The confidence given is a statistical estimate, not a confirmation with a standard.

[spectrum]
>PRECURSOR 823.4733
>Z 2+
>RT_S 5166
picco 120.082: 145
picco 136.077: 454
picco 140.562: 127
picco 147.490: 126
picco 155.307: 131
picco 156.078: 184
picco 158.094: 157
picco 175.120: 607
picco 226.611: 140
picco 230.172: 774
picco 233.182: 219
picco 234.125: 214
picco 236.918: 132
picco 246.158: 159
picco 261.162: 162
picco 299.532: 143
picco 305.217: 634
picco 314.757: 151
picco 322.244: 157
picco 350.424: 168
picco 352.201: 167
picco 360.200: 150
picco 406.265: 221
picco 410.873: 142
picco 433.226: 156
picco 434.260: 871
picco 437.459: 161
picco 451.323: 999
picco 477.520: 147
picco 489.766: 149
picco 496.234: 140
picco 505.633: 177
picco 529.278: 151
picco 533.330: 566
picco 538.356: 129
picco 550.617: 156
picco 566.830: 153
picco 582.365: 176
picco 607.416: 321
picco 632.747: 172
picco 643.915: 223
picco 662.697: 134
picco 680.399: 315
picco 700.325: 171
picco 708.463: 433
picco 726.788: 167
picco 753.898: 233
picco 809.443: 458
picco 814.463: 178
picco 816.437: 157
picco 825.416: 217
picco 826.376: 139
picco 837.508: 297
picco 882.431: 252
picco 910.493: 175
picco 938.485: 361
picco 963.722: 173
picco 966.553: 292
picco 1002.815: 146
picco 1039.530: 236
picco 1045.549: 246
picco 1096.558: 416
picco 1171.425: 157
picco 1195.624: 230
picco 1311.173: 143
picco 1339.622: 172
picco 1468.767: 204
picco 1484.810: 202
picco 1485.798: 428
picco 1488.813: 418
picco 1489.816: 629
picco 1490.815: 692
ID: [TMTpro]-EVFEETGVK[TMTpro]
Confidence: 0.99
Modifications: a TMTpro tag on the N-terminus and a TMTpro tag on K9; Theoretical neutral mass: 1644.9220 Da; Mass error: +6.1 ppm; Backbone bonds with an ion: 8 of 8; Protein: Nucleoside diphosphate-linked moiety X motif 6 (Nudt6, Q8CH40); Protein positions: 188-196; Organism: Mus musculus; Neutral mass: 1644.932 Da
Fragment assignments: 451.323: y1, 607.416: y3, 708.463: y4, 837.508: y5, 966.553: y6, 434.260: b1, 533.330: b2, 680.399: b3, 809.443: b4, 938.485: b5, 1039.530: b6, 1096.558: b7, 1195.624: b8, 406.265: a1, 910.493: a5, 814.463: precursor-H2O²⁺, 120.082: Imm-F, 305.217: intact tag

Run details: This sample is of Mus musculus origin. Conditions of this sample: run type: fraction series; material: cerebellum; fraction: 54. Digestion: trypsin. MS instrument: Orbitrap Exploris 480 | fragmentation: HCD.